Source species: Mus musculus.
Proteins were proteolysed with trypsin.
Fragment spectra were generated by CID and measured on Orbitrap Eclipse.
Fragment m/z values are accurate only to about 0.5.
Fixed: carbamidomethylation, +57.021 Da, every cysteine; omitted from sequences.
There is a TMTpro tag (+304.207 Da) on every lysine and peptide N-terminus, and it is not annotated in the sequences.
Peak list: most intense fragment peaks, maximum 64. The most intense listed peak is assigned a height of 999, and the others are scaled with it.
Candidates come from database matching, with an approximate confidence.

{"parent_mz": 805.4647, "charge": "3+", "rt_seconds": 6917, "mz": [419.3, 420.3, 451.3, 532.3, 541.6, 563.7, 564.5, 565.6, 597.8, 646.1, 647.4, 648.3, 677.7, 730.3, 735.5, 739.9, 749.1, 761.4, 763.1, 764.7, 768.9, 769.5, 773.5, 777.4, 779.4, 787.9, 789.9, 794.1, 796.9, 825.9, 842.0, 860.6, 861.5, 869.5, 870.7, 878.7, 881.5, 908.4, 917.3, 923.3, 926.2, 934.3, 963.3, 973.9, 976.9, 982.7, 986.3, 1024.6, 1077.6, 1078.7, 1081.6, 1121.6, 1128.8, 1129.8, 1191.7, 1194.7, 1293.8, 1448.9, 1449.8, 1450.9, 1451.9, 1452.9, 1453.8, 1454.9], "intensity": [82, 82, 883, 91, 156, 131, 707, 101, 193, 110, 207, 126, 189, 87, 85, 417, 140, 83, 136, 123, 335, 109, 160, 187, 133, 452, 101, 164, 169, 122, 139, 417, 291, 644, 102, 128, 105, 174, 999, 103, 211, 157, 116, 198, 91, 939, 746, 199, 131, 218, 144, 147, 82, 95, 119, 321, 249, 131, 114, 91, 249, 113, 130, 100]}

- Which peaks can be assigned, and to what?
  y1 +K = 451.3; y2 +I = 564.5; y3 +L = 677.7; y4 +S = 764.7; y5 +N = 878.7; y7 +NE = 1121.6; y11++ = 777.4; b7 = 1024.6; b8 +G = 1081.6; b8++ = 541.6; b9 +I = 1194.7; b10 +V = 1293.8; b10++ = 647.4; b12++ +NE = 768.9; b13++ +N = 825.9; b14++ +S = 869.5; b15++ +L = 926.2; b16++ +I = 982.7; b8-H2O++ = 532.3; b15-H2O++ = 917.3; b14-H2O++ or y5-H2O = 860.6; y2 isotope = 565.6

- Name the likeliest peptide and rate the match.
  ITGGDIYGIVNENSLIK [firm]